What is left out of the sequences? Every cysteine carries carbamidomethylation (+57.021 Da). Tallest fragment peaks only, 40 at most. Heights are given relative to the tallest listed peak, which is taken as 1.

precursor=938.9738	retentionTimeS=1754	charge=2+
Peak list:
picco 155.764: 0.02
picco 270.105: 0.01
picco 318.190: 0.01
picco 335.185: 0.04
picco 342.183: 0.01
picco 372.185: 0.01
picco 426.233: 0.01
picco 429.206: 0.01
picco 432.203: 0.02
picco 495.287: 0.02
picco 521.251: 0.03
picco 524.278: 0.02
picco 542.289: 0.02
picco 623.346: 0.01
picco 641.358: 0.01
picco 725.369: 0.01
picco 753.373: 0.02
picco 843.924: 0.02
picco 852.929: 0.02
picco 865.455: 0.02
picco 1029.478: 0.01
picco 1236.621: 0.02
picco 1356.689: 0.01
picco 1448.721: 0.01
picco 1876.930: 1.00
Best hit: ATQAGLVSHYSQIADSTK
Conf.: 0.90
Mods: none | Elemental formula: C80H129N23O29 | Theoretical neutral mass: 1875.9327 Da | Bonds covered: 8 of 17 | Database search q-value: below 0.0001 | Neutral mass: 1875.933 Da | Residues the ladder does not order: A1-T2, Q3-A4, S8-H9, Y10-I13, A14-D15, S16-K18
Ions assigned:
| m/z | ion |
|---|---|
| 335.185 | y3 |
| 521.251 | y5 |
| 1448.721 | y13 |
| 753.373 | y14²⁺ |
| 852.929 | y16²⁺ |
| 372.185 | b4 |
| 429.206 | b5 |
| 542.289 | b6 |
| 641.358 | b7 |
| 865.455 | b9 |
| 1356.689 | b13 |
| 432.203 | y4-H2O |
| 843.924 | y16-H2O²⁺ |
| 524.278 | b6-H2O |
| 623.346 | b7-H2O |
| 1876.930 | p |

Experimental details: The proteins underwent trypsin digestion.